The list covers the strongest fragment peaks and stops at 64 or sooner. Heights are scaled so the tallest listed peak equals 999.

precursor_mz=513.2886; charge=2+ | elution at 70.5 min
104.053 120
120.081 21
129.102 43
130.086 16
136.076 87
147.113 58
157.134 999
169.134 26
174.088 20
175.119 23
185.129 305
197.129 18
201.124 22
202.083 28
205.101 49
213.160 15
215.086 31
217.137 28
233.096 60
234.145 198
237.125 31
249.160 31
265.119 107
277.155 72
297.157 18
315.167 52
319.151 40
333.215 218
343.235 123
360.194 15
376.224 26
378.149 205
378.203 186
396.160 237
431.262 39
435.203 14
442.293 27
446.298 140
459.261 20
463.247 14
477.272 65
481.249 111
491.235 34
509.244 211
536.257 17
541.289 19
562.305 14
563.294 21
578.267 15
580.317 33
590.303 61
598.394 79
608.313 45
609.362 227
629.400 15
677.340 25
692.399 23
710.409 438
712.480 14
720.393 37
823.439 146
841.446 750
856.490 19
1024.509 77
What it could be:
1) AIMTYLVSK [confident]
Mods: none | Calculated monoisotopic mass: 1024.5627 Da | Precursor error: -0.1 ppm | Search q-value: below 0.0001 | Neutral mass: 1024.563 Da | Order taken from the database: A1-I2
Peak annotations: 104.053 [immonium M], 129.102 [y(1)-H2O], 130.086 [y(1)-NH3], 136.076 [immonium Y], 147.113 [y(1)], 157.134 [a(2)], 185.129 [b(2)], 205.101 [internal MT-CO], 213.160 [internal LV], 215.086 [internal MT-H2O], 233.096 [internal MT], 234.145 [y(2)], 237.125 [internal TY-CO], 249.160 [internal YL-CO], 265.119 [internal TY], 277.155 [internal YL], 333.215 [y(3)], 360.194 [internal TYL-H2O], 376.224 [internal YLV], 378.149 [internal MTY-H2O], 378.203 [internal TYL], 396.160 [internal MTY], 446.298 [y(4)], 477.272 [internal TYLV], 509.244 [internal IMTY], 609.362 [y(5)], 692.399 [y(6)-H2O], 710.409 [y(6)], 823.439 [y(7)-H2O], 841.446 [y(7)]

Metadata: The sample: organism: Cuerna striata; material: spermatostyles (pooled from several males); extract: SDS-PAGE gel slice, in-gel tryptic digest; fraction: gel slice 4. Protein digestion was performed with trypsin. The experiment used Orbitrap Fusion Lumos as its mass spectrometer.